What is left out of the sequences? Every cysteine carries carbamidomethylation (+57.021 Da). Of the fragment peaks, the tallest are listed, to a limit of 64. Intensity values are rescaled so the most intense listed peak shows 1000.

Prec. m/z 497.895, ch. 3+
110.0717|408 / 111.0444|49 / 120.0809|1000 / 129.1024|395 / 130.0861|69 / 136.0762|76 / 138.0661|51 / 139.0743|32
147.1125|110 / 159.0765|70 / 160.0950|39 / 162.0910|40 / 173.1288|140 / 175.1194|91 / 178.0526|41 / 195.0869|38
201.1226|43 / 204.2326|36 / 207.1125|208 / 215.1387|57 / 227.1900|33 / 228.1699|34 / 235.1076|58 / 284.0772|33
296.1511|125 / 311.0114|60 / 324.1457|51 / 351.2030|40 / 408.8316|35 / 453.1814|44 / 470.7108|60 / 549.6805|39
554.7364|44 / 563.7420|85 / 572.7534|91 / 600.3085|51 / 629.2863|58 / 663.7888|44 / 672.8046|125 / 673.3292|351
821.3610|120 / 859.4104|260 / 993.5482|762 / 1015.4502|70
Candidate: FSIEGHTDNTGS(fo)AK
Probability correct: 20%
Other candidates: FSIEGHT(fo)DNTGSAK - 10%; FSIEGHTDNT(fo)GSAK - 10%
Precursor neutral mass: 1490.663 Da
Fragment assignments for the first candidate:
imm(H)	110.0717
imm(F)	120.0809
y1-H2O	129.1024
y1-NH3	130.0861
y1	147.1125
internal-TG	159.0765
internal-GH	195.0869
y2-NH3	201.1226
a2	207.1125
b2	235.1076
y9-H2O^2+	470.7108
y11-H2O^2+	563.7420
y11^2+	572.7534
y12^2+	629.2863
y13-H2O^2+	663.7888
y13^2+	672.8046
y8	821.3610
y10	1015.4502

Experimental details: Source species: Flavobacterium johnsoniae. The sample: strain: CJ1827 (streptomycin-resistant derivative of ATCC 17061); material: cell lysate; medium: Casitone Yeast Extract (CYE); extract: anti-GFP co-immunoprecipitation after DSSO cross-linking. Enzyme: trypsin. Recorded on Q Exactive Plus. These are deconvoluted peaks, so an ion of higher charge, the precursor included, can appear at its 1+ m/z.